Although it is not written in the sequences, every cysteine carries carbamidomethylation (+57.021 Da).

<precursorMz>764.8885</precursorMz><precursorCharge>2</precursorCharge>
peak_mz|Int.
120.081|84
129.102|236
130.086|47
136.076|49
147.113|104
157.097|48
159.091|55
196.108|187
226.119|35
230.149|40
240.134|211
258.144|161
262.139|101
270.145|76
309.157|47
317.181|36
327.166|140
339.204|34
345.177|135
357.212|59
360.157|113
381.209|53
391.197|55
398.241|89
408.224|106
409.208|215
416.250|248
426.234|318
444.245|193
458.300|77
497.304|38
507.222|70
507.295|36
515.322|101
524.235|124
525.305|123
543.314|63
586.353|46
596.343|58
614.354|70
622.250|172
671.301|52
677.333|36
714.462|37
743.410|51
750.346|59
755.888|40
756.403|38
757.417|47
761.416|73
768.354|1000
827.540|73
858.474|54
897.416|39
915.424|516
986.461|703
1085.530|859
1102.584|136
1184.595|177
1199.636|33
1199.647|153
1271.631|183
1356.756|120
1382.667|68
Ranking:
1. [Formyl]-KTSVVAFPFDFDK (confidence 0.80)
2. K[Formyl]TSVVAFPFDFDK (confidence 0.10)
Measured neutral mass: 1527.762 Da
Interpreted peaks for the first candidate: 147.11 y1, 262.14 y2, 409.21 y3, 524.24 y4, 671.30 y5, 768.35 y6, 915.42 y7, 986.46 y8, 1085.53 y9, 1184.60 y10, 1271.63 y11, 157.10 b1, 258.14 b2, 345.18 b3, 444.25 b4, 543.31 b5, 614.35 b6, 761.42 b7, 381.21 b7++, 858.47 b8, 1382.67 b12, 130.09 y1-NH3, 391.20 y3-H2O, 750.35 y6-H2O, 897.42 y7-H2O, 240.13 b2-H2O, 327.17 b3-H2O, 426.23 b4-H2O, 525.31 b5-H2O, 596.34 b6-H2O, 743.41 b7-H2O, 129.10 a1, 230.15 a2, 317.18 a3, 416.25 a4, 515.32 a5, 586.35 a6, 755.89 precursor-H2O++, 357.21 SVVA internal, 360.16 PFD internal, 507.22 FPFD internal, 622.25 PFDFD internal, 120.08 immonium F

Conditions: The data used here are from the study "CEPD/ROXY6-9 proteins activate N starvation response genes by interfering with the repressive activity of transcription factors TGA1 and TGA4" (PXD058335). The biological material was derived from Arabidopsis thaliana. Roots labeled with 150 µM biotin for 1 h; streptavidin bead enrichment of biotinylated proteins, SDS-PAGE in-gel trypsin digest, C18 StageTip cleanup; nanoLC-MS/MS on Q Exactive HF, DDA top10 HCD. Conditions of this sample: strain: Col-0; material: root; treatment: biotin 150 µM, 1 h; extract: streptavidin pull-down of biotinylated proteins. Proteins were cut into peptides with trypsin. What were the spectra measured on? Q Exactive HF. The peak lists were processed by MaxQuant, which moves fragments of known charge to their 1+ m/z.